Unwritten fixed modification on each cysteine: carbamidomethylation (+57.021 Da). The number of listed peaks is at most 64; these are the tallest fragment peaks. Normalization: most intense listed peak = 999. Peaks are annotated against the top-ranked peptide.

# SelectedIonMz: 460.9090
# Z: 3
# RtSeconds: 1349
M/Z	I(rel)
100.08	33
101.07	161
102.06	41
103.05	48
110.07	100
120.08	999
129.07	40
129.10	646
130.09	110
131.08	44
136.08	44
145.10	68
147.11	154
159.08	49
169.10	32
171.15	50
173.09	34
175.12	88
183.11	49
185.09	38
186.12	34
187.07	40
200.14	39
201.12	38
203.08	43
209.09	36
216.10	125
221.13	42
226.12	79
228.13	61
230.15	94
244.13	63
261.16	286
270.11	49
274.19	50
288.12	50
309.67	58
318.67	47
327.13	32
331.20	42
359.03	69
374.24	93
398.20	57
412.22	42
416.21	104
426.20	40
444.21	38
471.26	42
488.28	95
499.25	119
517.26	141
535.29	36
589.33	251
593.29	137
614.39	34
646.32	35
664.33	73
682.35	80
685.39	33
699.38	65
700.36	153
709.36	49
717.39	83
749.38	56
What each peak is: y1 +K 147.11 | y2 +N 261.16 | y2^2 131.08 | y3 +I 374.24 | y4 +N 488.28 | y5 +T 589.33 | y6 +Q 717.39 | b2 +TK 230.15 | b4 +AD 416.21 | b5 +T 517.26 | b6 +F 664.33 | y1-H2O 129.10 | y1-NH3 130.09 | y2-NH3 244.13 | y4-NH3 471.26 | y6-H2O 699.38 | y6-NH3 700.36 | b4-H2O 398.20 | b5-H2O 499.25 | b6-H2O 646.32 | internal-AD-CO 159.08 | internal-AD 187.07 | internal-KA 200.14 | internal-TN 216.10 | internal-NI 228.13 | internal-ADT-H2O 270.11 | internal-ADT 288.12 | imm Q 101.07 | imm F 120.08
Top candidate: TKADTFQTNINK, confident, 99%
Modified residues: none
Formula: C59H97N17O21
Precursor error: +0.5 ppm
Share of listed intensity explained: 71%
Protein's organism: Sparus aurata
Residues whose order the peaks leave open: T1-K2, A3-D4

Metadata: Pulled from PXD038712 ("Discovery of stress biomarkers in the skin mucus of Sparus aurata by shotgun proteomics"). The sample was obtained from Sparus aurata. Recorded for this sample: material: skin mucus; treatment: hypoxia. Protease for the digest: trypsin. Mass spectrometer used: Q Exactive.